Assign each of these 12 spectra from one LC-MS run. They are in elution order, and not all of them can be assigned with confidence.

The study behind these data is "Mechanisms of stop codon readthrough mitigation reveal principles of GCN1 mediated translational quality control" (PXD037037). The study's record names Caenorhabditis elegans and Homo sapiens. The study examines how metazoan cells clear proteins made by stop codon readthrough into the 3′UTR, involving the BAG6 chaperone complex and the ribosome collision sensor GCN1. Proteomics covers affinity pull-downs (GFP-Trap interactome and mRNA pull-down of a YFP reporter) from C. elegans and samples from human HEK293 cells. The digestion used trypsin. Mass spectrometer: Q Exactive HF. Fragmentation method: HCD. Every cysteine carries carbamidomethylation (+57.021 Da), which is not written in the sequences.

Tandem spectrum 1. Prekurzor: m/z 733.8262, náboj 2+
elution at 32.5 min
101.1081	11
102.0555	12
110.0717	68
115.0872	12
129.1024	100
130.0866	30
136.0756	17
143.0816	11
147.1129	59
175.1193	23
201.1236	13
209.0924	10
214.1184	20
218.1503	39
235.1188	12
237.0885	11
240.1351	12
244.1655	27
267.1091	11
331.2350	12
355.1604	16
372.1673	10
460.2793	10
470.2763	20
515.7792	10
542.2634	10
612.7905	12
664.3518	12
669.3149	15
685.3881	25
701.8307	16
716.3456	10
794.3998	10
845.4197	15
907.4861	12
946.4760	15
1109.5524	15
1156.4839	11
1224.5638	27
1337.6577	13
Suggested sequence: GYM[+31.9898]HTCPQELAK
How sure: high, 85%
Theoretical neutral mass: 1465.6330 Da | Cleavages seen: 8 of 11 | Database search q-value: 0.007 | From protein: Mitochondrial cytochrome c oxidase subunit VIc/VIIs domain-containing protein (cox-6c, O76367) | Residues: 67-78
Peaks accounted for: immonium K at 101.11; immonium E at 102.06; immonium H at 110.07; y_1-H2O+ at 129.10; y_1-NH3+ at 130.09; immonium Y at 136.08; y_1+ at 147.11; y_2-NH3+ at 201.12; y_2+ at 218.15; y_3+ at 331.24; PQE internal at 355.16; y_4+ at 460.28; y_9++ at 542.26; y_6+ at 685.39; y_7+ at 845.42; y_8+ at 946.48

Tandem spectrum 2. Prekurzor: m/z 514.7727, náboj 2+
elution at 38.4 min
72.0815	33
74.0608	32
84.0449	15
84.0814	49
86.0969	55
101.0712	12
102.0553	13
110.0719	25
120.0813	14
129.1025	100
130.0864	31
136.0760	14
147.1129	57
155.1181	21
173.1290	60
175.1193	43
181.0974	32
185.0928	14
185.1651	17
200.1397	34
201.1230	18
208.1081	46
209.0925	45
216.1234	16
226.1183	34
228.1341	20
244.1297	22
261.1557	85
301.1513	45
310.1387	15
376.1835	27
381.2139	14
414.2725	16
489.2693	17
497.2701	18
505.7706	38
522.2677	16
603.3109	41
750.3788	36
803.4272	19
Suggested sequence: QPTVNLN[+0.9840]NK
How sure: very high, 98%
Theoretical neutral mass: 1027.5298 Da | Cleavages seen: 6 of 8 | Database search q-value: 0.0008 | From protein: Small ribosomal subunit protein uS17 (rps-11, Q20206) | Residues: 12-20
Peaks accounted for: immonium V at 72.08; immonium T at 74.06; immonium Q-NH3 at 84.04; immonium K-NH3 at 84.08; immonium L/I at 86.10; a_1+ at 101.07; y_1-H2O+ at 129.10; y_1-NH3+ at 130.09; y_1+ at 147.11; TV-CO internal at 173.13; NL-CO internal at 200.14; TV internal at 201.12; b_2-H2O+ at 208.11; b_2-NH3+ at 209.09; b_2+ at 226.12; NL internal at 228.13; y_2-NH3+ at 244.13; y_2+ at 261.16; b_3-NH3+ at 310.14; y_3+ at 376.18; y_4+ at 489.27; prec-H2O++ at 505.77; b_5-H2O+ at 522.27; y_5+ at 603.31; b_7-H2O+ at 750.38; y_7+ at 803.43

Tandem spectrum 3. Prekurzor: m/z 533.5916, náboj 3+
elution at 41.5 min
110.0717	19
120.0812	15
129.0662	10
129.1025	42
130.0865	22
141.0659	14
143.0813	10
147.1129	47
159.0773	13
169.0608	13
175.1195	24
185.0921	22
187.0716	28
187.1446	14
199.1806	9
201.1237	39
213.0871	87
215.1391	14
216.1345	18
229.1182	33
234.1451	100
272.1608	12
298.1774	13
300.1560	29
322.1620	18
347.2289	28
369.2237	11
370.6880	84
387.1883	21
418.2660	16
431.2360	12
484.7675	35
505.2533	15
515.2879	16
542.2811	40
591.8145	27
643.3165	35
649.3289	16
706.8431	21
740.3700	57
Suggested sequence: ANDDVDLESNRPPR via the M+1 peak
How sure: very high, 98%
Theoretical neutral mass: 1596.7492 Da | Cleavages seen: 7 of 13 | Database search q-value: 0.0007 | From protein: Teneurin-m (CELE_Y106G6G.4, Q9XWA9) | Residues: 47-60
Peaks accounted for: b_2-NH3+ at 169.06; y_1+ at 175.12; y_3+ at 369.22; y_8++ at 484.77; y_9++ at 542.28; y_10++ at 591.81; y_11++ at 649.33; y_12++ at 706.84

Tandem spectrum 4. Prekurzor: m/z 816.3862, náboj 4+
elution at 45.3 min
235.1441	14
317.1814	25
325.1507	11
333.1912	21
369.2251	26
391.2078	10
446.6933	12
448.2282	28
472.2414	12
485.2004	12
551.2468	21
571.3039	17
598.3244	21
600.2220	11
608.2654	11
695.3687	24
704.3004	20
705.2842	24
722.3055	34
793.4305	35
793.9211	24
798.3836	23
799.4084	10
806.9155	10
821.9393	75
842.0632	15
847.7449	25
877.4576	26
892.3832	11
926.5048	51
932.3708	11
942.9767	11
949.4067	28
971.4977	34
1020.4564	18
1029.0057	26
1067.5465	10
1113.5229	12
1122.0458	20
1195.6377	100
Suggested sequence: GPP[+15.9949]GPEGNP[+15.9949]GGAGEDGNQGPVGHP[+15.9949]GVP[+15.9949]GRP[+15.9949]GIP[+15.9949]GK
How sure: very low, 35%
Peaks accounted for: y_3+ at 317.18; b_4+ at 325.15; PVGH internal at 391.21; P[+15.9949]GGAGE internal at 485.20; b_6+ at 551.25; y_12++ at 598.32; b_7+ at 608.27; y_14++ at 695.37; b_8-H2O+ at 704.30; b_8-NH3+ at 705.28; b_8+ at 722.31; y_16++ at 793.43; y_17++ at 821.94; y_27+++ at 847.74; y_18-NH3++ at 877.46; b_10+ at 892.38; y_9+ at 926.50; b_11-NH3+ at 932.37; y_19++ at 942.98; b_11+ at 949.41; y_20++ at 971.50; b_12+ at 1020.46; y_21++ at 1029.01; y_23-NH3++ at 1113.52; y_23++ at 1122.05; y_12+ at 1195.64

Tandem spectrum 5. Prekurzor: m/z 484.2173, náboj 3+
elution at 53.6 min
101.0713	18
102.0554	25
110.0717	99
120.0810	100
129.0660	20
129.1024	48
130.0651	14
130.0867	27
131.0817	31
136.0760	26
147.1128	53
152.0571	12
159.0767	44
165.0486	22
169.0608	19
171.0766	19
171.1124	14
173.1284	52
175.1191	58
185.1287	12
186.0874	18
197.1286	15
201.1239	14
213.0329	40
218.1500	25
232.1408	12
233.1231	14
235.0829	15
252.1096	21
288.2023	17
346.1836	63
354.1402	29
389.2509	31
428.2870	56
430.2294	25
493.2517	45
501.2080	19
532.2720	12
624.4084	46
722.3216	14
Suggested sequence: TN[+0.9840]HFVEGGDFGNR
How sure: high, 95%
Theoretical neutral mass: 1449.6273 Da | Cleavages seen: 6 of 12 | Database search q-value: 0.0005 | From protein: Large ribosomal subunit protein uL30 (rpl-7, O01802) | Residues: 220-232
Peaks accounted for: immonium E at 102.06; immonium H at 110.07; immonium F at 120.08; b_3-NH3++ at 169.06; y_1+ at 175.12; y_3+ at 346.18; b_3+ at 354.14; y_4+ at 493.25; b_4+ at 501.21; y_7+ at 722.32

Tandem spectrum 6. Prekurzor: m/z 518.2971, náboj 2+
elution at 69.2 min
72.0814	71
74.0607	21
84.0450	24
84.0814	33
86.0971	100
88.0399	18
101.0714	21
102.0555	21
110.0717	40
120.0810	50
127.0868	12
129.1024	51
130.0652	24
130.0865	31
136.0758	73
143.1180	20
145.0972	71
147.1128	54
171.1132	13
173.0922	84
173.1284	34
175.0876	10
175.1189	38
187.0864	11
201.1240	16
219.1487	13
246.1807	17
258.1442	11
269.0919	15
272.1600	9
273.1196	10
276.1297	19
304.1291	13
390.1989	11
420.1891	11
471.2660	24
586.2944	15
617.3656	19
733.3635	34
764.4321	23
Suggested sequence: TAVFSNAVVK
How sure: very high, 99%
Theoretical neutral mass: 1034.5760 Da | Cleavages seen: 5 of 9 | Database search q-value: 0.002 | From protein: ATP synthase subunit delta, mitochondrial (F58F12.1, Q09544) | Residues: 40-49 | Termini: one end was not made by the enzyme
Peaks accounted for: immonium V at 72.08; a_1+ at 74.06; immonium K-NH3 at 84.08; immonium F at 120.08; y_1-H2O+ at 129.10; y_1-NH3+ at 130.09; a_2+ at 145.10; y_1+ at 147.11; b_2+ at 173.09; y_2+ at 246.18; b_3+ at 272.16; SNA internal at 273.12; FSNA internal at 420.19; y_6+ at 617.37; y_7+ at 764.43

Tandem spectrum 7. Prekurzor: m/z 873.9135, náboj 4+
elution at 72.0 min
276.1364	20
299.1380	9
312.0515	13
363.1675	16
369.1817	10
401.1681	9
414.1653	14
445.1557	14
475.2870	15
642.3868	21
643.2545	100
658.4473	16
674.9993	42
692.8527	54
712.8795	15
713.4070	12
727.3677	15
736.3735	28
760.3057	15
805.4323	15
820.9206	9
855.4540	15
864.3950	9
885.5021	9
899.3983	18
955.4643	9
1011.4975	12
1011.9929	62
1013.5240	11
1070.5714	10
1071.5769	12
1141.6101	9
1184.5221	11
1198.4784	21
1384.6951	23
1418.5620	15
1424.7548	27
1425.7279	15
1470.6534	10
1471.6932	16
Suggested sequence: DGEP[+15.9949]GRVGDIGDQGTP[+15.9949]GQDGQP[+15.9949]GLAGPP[+15.9949]GRDGLTGK
How sure: very low, 35%
Peaks accounted for: P[+15.9949]GQ internal at 299.14; DIGD internal at 401.17; P[+15.9949]GQD internal at 414.17; y_5+ at 475.29; y_21+++ at 675.00; y_15++ at 712.88; y_17++ at 805.43; b_9+ at 899.40; y_20++ at 955.46; y_21++ at 1011.99; y_10+ at 1013.52; y_11+ at 1070.57; y_11+ iso1 at 1071.58; y_12+ at 1141.61; b_12+ at 1184.52; y_15+ at 1424.75; b_15+ at 1470.65

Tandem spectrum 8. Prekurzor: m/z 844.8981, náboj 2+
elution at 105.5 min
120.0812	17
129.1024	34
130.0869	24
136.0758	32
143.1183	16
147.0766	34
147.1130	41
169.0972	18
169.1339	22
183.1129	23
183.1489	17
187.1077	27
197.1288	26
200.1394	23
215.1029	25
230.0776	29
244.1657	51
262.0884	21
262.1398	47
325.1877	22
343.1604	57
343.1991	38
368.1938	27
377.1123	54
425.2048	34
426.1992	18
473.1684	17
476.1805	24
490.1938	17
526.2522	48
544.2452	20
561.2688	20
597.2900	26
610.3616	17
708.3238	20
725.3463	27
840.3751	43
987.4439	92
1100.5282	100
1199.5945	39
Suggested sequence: LN[+0.9840]NM[+15.9949]VLFDQATYDK
How sure: high, 85%
Close rivals: LNN[+0.9840]M[+15.9949]VLFDQATYDK (very low, 10%)
Theoretical neutral mass: 1687.7763 Da | Cleavages seen: 11 of 13 | From protein: Small ribosomal subunit protein eS25 (rps-25, P52821) | Residues: 40-53
Peaks accounted for (first sequence): immonium F at 120.08; y_1-H2O+ at 129.10; y_1-NH3+ at 130.09; immonium Y at 136.08; y_1+ at 147.11; N[+0.9840]N internal at 230.08; NM[+15.9949] internal at 262.09; y_2+ at 262.14; b_3+ at 343.16; N[+0.9840]NM[+15.9949] internal at 377.11; y_3+ at 425.20; b_4-CH4SO+ at 426.20; b_4-NH3+ at 473.17; N[+0.9840]NM[+15.9949]V internal at 476.18; b_4+ at 490.19; y_4+ at 526.25; y_5+ at 597.29; y_6-NH3+ at 708.32; y_6+ at 725.35; y_7+ at 840.38; y_8+ at 987.44; y_9+ at 1100.53; y_10+ at 1199.59

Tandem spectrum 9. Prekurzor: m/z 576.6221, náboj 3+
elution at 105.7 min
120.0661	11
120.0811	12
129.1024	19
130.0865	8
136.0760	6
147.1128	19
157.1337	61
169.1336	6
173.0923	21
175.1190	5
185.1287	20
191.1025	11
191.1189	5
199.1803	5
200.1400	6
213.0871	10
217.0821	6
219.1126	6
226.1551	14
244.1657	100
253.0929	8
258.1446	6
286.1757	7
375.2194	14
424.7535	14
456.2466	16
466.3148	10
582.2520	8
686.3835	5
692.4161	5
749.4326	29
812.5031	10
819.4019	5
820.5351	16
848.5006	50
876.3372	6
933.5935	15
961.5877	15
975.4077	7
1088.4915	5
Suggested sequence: ALSELH[+15.9949]DYDVIPDPK
How sure: very low, 35%
Peaks accounted for: y_1-H2O+ at 129.10; y_1-NH3+ at 130.09; immonium Y at 136.08; y_1+ at 147.11; a_2+ at 157.13; b_2+ at 185.13; y_2-H2O+ at 226.16; y_2+ at 244.17; y_4+ at 456.25

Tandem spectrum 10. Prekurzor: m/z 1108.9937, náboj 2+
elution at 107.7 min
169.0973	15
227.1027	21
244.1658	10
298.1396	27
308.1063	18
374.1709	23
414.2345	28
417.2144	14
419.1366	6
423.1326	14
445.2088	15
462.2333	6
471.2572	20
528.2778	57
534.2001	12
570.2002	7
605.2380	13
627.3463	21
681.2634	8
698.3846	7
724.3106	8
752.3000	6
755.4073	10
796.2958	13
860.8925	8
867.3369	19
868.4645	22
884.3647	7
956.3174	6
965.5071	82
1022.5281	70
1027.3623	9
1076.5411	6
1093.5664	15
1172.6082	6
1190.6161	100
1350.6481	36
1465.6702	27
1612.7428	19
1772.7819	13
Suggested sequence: APEFCFDCPAGPP[+15.9949]GAVGGP[+15.9949]GPK
How sure: moderate, 75%
Peaks accounted for: b_2+ at 169.10; PE internal at 227.10; y_2+ at 244.17; b_3+ at 298.14; FC internal at 308.11; PEF internal at 374.17; y_4+ at 414.23; a_4+ at 417.21; CFD internal at 423.13; b_4+ at 445.21; y_5+ at 471.26; y_6+ at 528.28; PEFC internal at 534.20; FCFD internal at 570.20; b_5+ at 605.24; y_7+ at 627.35; y_8+ at 698.38; y_9+ at 755.41; PEFCFD internal at 796.30; b_7+ at 867.34; y_11+ at 965.51; y_12+ at 1022.53; b_8+ at 1027.36; y_13-NH3+ at 1076.54; y_13+ at 1093.57; y_14+ at 1190.62; y_15+ at 1350.65; y_16+ at 1465.67; y_17+ at 1612.74; y_18+ at 1772.78

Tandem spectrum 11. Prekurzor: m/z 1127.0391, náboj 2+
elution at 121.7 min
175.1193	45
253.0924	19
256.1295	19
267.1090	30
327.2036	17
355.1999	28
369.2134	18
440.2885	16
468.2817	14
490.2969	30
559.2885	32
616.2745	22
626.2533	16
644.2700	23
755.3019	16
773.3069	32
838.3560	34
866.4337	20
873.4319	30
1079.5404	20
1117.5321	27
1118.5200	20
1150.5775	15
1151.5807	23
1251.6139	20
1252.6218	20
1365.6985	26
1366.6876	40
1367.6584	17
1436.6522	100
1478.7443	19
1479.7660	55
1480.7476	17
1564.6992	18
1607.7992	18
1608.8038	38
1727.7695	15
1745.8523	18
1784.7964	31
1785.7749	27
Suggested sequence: ETFEHELNTANVFNDTTIR via the M+2 peak
How sure: very high, 99%
Theoretical neutral mass: 2250.0553 Da | Cleavages seen: 9 of 18 | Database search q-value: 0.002 | From protein: VWFA domain-containing protein (vwa-8, Q19346) | Residues: 650-668
Peaks accounted for: y_1+ at 175.12; y_4+ at 490.30; a_5+ at 616.27; b_5-H2O+ at 626.25; b_5+ at 644.27; b_6-H2O+ at 755.30; b_6+ at 773.31; y_7+ at 866.43; y_9+ at 1079.54; prec-NH3++ at 1117.53; y_10+ at 1150.58; y_10+ iso1 at 1151.58; y_11+ at 1251.61; y_11+ iso1 at 1252.62; y_12+ at 1365.70; y_13+ at 1478.74; y_14+ at 1607.80; y_14+ iso1 at 1608.80

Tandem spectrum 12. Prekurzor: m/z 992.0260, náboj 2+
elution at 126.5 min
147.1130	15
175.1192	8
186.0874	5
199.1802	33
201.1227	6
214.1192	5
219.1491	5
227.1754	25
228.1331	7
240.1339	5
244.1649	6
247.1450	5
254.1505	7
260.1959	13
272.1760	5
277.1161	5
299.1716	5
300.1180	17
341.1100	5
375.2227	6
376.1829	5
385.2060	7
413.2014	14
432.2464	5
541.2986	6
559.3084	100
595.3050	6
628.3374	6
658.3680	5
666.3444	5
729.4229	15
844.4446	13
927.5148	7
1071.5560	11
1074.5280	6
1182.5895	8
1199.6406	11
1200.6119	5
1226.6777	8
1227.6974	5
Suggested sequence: LIANN[+0.9840]GSIQNIDGIPSDIK
How sure: moderate, 75%
Close rivals: LIAN[+0.9840]NGSIQNIDGIPSDIK (very low, 15%); LIANNGSIQ[+0.9840]NIDGIPSDIK (very low, 5%)
From protein: Ribonucleoside-diphosphate reductase large subunit (rnr-1, Q03604) | Residues: 665-683
Peaks accounted for (first sequence): y_1+ at 147.11; AN internal at 186.09; a_2+ at 199.18; SI internal at 201.12; b_2+ at 227.18; NI internal at 228.13; y_2+ at 260.20; IAN internal at 299.17; PSD internal at 300.12; y_3+ at 375.22; IPSD internal at 413.20; y_5-H2O+ at 541.30; y_5+ at 559.31; y_7+ at 729.42; y_8+ at 844.44; y_10+ at 1071.56; y_11-NH3+ at 1182.59; y_11+ at 1199.64